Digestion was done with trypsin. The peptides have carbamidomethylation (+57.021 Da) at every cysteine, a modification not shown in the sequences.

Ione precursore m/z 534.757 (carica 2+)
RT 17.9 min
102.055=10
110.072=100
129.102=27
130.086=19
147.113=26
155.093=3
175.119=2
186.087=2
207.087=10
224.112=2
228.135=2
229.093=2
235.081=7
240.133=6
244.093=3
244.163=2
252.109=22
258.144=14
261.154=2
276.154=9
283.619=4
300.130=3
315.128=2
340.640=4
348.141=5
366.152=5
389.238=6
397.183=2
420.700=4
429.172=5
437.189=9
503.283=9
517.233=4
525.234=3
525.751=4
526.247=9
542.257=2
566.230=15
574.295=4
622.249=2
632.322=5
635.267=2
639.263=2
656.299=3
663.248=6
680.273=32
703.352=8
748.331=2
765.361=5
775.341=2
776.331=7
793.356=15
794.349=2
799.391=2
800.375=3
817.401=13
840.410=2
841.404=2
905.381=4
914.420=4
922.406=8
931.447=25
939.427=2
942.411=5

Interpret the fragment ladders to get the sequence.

Taking the precursor at m/z 534.757 with its charge of 2+, we get a neutral mass of 1067.499 Da.

The y series is read from the C-terminus and starts from water plus a proton (19.018):
y1 147.113: +128.095 = K
y2 276.154: +129.041 = E
y3 389.238: +113.084 = L/I
y4 503.283: +114.045 = N
y5 632.322: +129.039 = E
y6 703.352: +71.030 = A
y7 817.401: +114.049 = N
y8 931.447: +114.046 = N
MH+ minus the last y ion: 137.06 = H

b series, N-terminal residue first, counted from a proton (1.007):
b2 252.109: +251.102 = a gap that fits H + N (order open)
b3 366.152: +114.043 = N
b4 437.189: +71.037 = A
b5 566.230: +129.041 = E
b6 680.273: +114.043 = N
b7 793.356: +113.083 = L/I
b8 922.406: +129.050 = E
The gap from the last b ion to the whole peptide (MH+, less water) is 128.09, which corresponds to K

Peptide matched to the spectrum: HNNAENLEK, computed mass 1067.500 Da. The mass differences alone cannot distinguish L from I.

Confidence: firm, 99%
What each peak is:
H immonium: 110.07
b6: 680.27
y1-H2O: 129.10
y1: 147.11
y8: 931.45
b2: 252.11
y1-NH3: 130.09
b7: 793.36
b5: 566.23
y2-H2O: 258.14
y7: 817.40
E immonium: 102.06
p-NH3++: 526.25
y2: 276.15
y4: 503.28
b4: 437.19
y6: 703.35
b8: 922.41
b2-NH3: 235.08
b7-NH3: 776.33
b6-NH3: 663.25
y3: 389.24
a7: 765.36
int(NNAE): 429.17
b3-H2O: 348.14
b3: 366.15
y5: 632.32
b8-NH3: 905.38
y8-NH3: 914.42
b5++: 283.62
p-H2O++: 525.75
b6++: 340.64
y7-NH3: 800.38
int(EN): 244.09
int(NNA): 300.13
a2: 224.11
b7++: 397.18
int(NN): 229.09
int(NA): 186.09
int(NAE): 315.13
int(NL): 228.14
y7-H2O: 799.39
b7-H2O: 775.34